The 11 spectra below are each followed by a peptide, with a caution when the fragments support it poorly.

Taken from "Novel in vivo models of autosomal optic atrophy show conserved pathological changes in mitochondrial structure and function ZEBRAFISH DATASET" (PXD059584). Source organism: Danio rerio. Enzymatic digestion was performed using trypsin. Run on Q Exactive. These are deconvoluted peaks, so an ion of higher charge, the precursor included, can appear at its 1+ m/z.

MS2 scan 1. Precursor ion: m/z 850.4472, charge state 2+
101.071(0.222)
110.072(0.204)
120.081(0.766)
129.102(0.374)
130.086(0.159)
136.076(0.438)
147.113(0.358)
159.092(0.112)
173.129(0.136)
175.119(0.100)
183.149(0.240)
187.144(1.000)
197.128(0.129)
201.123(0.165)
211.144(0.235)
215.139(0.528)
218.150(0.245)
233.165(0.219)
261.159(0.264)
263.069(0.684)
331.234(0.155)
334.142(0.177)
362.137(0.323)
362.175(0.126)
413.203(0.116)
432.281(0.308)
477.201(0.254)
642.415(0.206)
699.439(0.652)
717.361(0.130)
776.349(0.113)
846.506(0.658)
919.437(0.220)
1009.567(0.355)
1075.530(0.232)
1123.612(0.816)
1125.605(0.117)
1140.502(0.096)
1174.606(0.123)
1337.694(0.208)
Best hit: TIM(ox)DVNYFGPITLAK at M+1 (high)
Elemental formula: C78H123N17O23S
Explained intensity: 78%
Species: Danio rerio
Stretches of unproven order: T1-I2, P10-I11
Ions assigned: a2 at 187.144, y10 at 1123.612, imm(F) at 120.081, internal M(ox)D at 263.069, y8 at 846.506, y7 at 699.439, b2 at 215.139, imm(Y) at 136.076, y1-H2O at 129.102, y1 at 147.113, y9 at 1009.567, internal M(ox)DV at 362.137, y4 at 432.281, b4 at 477.201, y2 at 218.150, internal PI-CO at 183.149, internal PI at 211.144, y6 at 642.415, y2-NH3 at 201.123, y1-NH3 at 130.086, y3 at 331.234, b2-H2O at 197.128, b3 at 362.175, b4-CH4SO at 413.203

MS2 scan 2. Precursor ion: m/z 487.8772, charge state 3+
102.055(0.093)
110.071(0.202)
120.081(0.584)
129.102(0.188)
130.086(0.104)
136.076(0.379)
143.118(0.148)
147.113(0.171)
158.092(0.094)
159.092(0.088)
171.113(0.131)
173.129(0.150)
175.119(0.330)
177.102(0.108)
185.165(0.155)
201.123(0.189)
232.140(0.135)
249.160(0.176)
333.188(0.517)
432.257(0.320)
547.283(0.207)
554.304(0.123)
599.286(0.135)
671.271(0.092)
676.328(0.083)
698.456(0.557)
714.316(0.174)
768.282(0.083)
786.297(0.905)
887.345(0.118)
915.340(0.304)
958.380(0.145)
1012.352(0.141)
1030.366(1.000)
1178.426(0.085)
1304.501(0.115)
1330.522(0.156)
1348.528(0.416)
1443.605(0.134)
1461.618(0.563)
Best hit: IGIFSDDEDVTGR with a calcium ion in place of two protons (+37.947 Da); the site is not settled (fairly high)
Species: Danio rerio
Ions assigned: b9 at 1030.366, b7 at 786.297, imm(F) at 120.081, precursor at 1461.618, y3 at 333.188, y12 at 1348.528, y1 at 175.119, y4 at 432.257, b8 at 915.340, y5 at 547.283, internal VT at 201.123, y12-H2O at 1330.522, internal VT-CO at 173.129, a2 at 143.118, b9-H2O at 1012.352, y2 at 232.140, b2 at 171.113, a8 at 887.345, y1-NH3 at 158.092, imm(E) at 102.055, y10 at 1178.426, y6 at 676.328, b7-H2O at 768.282

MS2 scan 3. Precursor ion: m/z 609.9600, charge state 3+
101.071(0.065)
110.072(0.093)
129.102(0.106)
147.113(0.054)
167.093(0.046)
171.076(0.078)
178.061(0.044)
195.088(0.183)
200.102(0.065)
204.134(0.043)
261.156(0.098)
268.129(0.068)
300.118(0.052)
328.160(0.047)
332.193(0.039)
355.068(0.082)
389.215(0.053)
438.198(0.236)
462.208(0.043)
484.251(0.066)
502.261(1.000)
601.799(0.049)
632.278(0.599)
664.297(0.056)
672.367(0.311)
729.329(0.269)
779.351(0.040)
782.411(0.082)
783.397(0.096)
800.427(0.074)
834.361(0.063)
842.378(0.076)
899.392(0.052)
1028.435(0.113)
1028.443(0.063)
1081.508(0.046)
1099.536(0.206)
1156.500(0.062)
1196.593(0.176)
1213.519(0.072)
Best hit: GHP(ox)GPP(ox)GPP(ox)GEQGLP(ox)GAGGK (medium)
Ions assigned: y6 at 502.261, b7 at 632.278, y8 at 672.367, b8 at 729.329, internal P(ox)GPP(ox)G at 438.198, y12 at 1099.536, b2 at 195.088, y13 at 1196.593, y1-H2O at 129.102, y3 at 261.156, y9-NH3 at 783.397, imm(H) at 110.072, internal P(ox)G at 171.076, b9 at 842.378, y9 at 800.427, b13 at 1213.519, internal P(ox)GP at 268.129, imm(Q) at 101.071, b11 at 1028.443, b12 at 1156.500, y1 at 147.113, y5 at 389.215, internal P(ox)GE at 300.118, b10 at 899.392, a2 at 167.093, b5 at 462.208, y2 at 204.134, y4 at 332.193

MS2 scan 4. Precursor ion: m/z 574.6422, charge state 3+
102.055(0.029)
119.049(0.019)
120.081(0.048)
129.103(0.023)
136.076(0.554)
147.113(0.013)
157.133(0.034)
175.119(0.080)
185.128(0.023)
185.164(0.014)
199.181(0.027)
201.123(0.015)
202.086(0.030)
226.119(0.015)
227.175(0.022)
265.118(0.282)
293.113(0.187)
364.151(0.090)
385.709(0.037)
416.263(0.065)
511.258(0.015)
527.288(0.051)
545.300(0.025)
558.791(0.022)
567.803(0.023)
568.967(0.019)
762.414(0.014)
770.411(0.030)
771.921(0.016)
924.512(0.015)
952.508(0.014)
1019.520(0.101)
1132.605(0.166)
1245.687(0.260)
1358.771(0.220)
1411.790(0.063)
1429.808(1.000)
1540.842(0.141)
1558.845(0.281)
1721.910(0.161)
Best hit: not identified

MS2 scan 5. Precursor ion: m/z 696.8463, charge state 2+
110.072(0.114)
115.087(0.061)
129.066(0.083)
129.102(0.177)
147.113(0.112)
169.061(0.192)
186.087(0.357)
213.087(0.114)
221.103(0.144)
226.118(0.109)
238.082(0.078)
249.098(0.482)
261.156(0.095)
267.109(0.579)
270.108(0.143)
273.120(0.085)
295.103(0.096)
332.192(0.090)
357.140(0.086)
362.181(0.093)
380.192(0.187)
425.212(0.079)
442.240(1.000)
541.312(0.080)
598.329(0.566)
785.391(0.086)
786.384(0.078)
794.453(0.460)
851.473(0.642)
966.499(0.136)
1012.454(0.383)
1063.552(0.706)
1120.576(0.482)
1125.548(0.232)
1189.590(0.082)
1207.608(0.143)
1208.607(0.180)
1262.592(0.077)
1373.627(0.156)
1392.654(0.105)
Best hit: GQSGPDGPVGVP(ox)GPR (medium)
Ions assigned: y4 at 442.240, y11 at 1063.552, y9 at 851.473, y6 at 598.329, y12 at 1120.576, y8 at 794.453, b2 at 186.087, b2-NH3 at 169.061, y13 isotope at 1208.607, internal GPD at 270.108, y13 at 1207.608, y10 at 966.499, internal PD at 213.087, internal SGPD at 357.140, b3 at 273.120, y13-H2O at 1189.590, y5 at 541.312, y4-NH3 at 425.212

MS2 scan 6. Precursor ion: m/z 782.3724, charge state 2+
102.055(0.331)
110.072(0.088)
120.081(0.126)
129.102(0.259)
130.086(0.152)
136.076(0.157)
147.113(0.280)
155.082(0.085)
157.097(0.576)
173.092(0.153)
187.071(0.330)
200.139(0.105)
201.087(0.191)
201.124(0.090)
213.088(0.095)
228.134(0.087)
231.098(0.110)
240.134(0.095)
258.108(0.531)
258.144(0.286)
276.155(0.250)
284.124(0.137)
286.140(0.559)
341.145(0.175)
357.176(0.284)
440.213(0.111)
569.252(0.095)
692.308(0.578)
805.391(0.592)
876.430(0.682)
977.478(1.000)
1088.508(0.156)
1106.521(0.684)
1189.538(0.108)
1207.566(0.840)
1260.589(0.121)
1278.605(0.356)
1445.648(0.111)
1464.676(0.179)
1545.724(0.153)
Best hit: QETPESC(cam)TDAAKPK at M+2 (low); alternatively TSPAATRGTGSGDEEK (very low)
Ions assigned (first sequence): y9 at 977.478, y10 at 1106.521, b2 at 258.108, imm(E) at 102.055, y1 at 147.113, y1-H2O at 129.102, b3-H2O at 341.145, y10-H2O at 1088.508, y1-NH3 at 130.086

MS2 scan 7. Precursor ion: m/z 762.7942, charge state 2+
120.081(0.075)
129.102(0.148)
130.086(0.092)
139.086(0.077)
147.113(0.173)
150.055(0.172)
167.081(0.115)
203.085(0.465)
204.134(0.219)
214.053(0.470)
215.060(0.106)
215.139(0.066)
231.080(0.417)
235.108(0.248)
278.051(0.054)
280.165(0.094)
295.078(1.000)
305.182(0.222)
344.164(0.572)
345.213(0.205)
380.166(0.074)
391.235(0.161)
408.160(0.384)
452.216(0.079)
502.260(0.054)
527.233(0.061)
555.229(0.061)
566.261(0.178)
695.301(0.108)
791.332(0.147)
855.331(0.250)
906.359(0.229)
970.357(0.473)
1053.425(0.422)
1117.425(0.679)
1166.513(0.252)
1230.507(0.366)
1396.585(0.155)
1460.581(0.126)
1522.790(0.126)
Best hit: MM(diox)LFDC(cam)ENM(ox)TGK (medium); alternatively M(diox)MLFDC(cam)ENM(ox)TGK (very low)
Species: Danio rerio
Ions assigned (first sequence): b2 at 295.078, y9 at 1117.425, y8 at 970.357, y9-CH4SO at 1053.425, b3 at 408.160, y10 at 1230.507, y10-CH4SO at 1166.513, y7 at 855.331, y8-CH4SO at 906.359, y3 at 305.182, y2 at 204.134, y5 at 566.261, y1 at 147.113, y1-H2O at 129.102, y7-CH4SO at 791.332, y6 at 695.301, y1-NH3 at 130.086, y4 at 452.216, imm(F) at 120.081, a3 at 380.166, a4 at 527.233, b4 at 555.229, y5-CH4SO at 502.260

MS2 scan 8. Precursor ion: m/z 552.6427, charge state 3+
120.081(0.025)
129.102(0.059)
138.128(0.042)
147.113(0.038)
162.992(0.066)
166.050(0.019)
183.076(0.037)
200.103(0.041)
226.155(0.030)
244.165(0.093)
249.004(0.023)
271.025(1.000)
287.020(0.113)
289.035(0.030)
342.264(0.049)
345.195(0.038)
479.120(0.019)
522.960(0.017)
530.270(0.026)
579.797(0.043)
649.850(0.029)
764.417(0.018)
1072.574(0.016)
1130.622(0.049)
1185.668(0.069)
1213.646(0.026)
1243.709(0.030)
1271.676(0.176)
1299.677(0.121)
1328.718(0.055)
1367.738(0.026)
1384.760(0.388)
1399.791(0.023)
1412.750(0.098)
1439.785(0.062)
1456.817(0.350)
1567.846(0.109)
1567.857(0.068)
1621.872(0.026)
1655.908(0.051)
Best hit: QSERETELRGLLPK (very low); alternatively KLQENALLITHIPK + a calcium ion in place of two protons (+37.947 Da) (site open) (very low)
Ions assigned (first sequence): a12 at 1384.760, a11 at 1271.676, b11 at 1299.677, b12 at 1412.750, y2 at 244.165, y1-H2O at 129.102, precursor at 1655.908, y1 at 147.113, y2-H2O at 226.155, y13^2+ at 764.417

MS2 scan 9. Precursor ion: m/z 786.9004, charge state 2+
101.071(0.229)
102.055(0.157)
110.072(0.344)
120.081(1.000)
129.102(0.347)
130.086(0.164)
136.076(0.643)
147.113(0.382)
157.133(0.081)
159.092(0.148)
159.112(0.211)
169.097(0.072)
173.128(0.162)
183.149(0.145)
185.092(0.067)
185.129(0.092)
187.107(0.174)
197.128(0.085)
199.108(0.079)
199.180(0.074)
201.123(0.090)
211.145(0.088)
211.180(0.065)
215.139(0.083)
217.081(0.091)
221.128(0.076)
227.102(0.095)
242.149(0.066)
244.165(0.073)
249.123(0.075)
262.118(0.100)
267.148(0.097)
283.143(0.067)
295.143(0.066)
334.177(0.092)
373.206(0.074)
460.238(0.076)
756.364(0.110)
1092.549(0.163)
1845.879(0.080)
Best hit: SVFFYEILNSPEK (high)
Elemental formula: C75H109N15O22
Explained intensity: 62%
Species: Danio rerio
Stretches of unproven order: S1-V2, Y5-N9, P11-E12
Ions assigned: imm(F) at 120.081, imm(Y) at 136.076, y1 at 147.113, y1-H2O at 129.102, a2 at 159.112, b2 at 187.107, y1-NH3 at 130.086, y9 at 1092.549, imm(E) at 102.055, internal FF-CO at 267.148, internal PE at 227.102, b3 at 334.177, internal PE-CO at 199.108, y4 at 460.238, y3 at 373.206, b2-H2O at 169.097, internal SP at 185.092, internal FF at 295.143

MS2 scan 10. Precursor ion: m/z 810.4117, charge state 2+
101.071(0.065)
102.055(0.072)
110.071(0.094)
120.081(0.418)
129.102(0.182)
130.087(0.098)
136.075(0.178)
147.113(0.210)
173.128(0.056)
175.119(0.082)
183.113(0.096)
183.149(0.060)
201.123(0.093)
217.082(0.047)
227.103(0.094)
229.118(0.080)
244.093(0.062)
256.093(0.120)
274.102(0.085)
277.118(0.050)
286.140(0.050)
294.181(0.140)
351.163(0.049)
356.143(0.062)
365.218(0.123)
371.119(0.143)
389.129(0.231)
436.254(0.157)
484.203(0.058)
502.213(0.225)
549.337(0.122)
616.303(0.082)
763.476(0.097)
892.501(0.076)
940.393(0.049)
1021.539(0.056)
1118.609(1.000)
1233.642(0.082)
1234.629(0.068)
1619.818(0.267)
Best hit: LN(deam)GTDPEETILAAFK (high)
Elemental formula: C72H114N16O26
Explained intensity: 79%
Species: Danio rerio
Stretches of unproven order: L1-N2, P6-E7, T9-I10
Ions assigned: y10 at 1118.609, imm(F) at 120.081, precursor at 1619.818, internal N(deam)GTD at 389.129, b5 at 502.213, y1 at 147.113, y1-H2O at 129.102, y4 at 436.254, y2 at 294.181, y3 at 365.218, y5 at 549.337, internal N(deam)GT-H2O at 256.093, y1-NH3 at 130.087, y7 at 763.476, internal PE at 227.103, a2 at 201.123, internal N(deam)GT at 274.102, y11 at 1233.642, b2 at 229.118, y8 at 892.501, imm(E) at 102.055, internal PEE at 356.143, b5-H2O at 484.203, b3 at 286.140, b9-H2O at 940.393, internal TD at 217.082

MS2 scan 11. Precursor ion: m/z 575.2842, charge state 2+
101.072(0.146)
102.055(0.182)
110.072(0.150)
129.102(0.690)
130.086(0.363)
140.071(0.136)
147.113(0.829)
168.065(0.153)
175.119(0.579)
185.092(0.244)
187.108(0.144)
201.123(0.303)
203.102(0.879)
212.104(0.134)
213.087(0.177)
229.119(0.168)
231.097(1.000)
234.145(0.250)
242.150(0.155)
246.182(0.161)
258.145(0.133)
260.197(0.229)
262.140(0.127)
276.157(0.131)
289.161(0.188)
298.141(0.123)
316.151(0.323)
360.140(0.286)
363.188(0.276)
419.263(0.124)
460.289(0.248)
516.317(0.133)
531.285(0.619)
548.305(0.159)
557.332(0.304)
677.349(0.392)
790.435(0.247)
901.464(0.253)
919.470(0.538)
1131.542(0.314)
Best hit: TEELEESK(cam)K (medium)
Ions assigned: b2 at 231.097, a2 at 203.102, y1 at 147.113, y1-H2O at 129.102, y4-NH3 at 531.285, y7 at 919.470, y5 at 677.349, y1-NH3 at 130.086, b3 at 360.140, y7-H2O at 901.464, y6 at 790.435, imm(E) at 102.055, b2-H2O at 213.087, y4 at 548.305, y3 at 419.263